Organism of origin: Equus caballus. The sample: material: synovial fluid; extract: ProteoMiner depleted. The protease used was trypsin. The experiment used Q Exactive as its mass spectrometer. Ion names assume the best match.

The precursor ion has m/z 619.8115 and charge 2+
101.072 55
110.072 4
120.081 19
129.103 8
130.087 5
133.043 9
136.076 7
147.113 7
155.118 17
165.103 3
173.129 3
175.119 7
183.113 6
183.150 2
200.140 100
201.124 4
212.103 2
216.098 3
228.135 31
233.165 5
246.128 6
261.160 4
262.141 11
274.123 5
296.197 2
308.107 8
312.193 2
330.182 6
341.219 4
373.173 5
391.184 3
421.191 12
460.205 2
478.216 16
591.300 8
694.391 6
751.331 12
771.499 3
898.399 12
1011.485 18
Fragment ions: y1 147.11; y2 262.14; y3 391.18; y4 478.22; y5 591.30; y6 751.33; y7 898.40; y8 1011.49; b2 228.14; b3 341.22; y1-H2O 129.10; y1-NH3 130.09; y3-H2O 373.17; y4-H2O 460.21; a1 101.07; a2 200.14; internal LS-CO 173.13; internal LS-H2O 183.11; internal LS 201.12; internal LF-CO 233.17; internal C[Carbamidomethyl]L-CO 246.13; internal LF 261.16; internal C[Carbamidomethyl]L 274.12; internal FC[Carbamidomethyl] 308.11; internal LFC[Carbamidomethyl] 421.19; imm F 120.08; imm C(cam) 133.04
First choice: [Carbamidomethyl]-AVLFC[Carbamidomethyl]LSEDK
Probability correct: 70%
Runners-up: none of these (30%)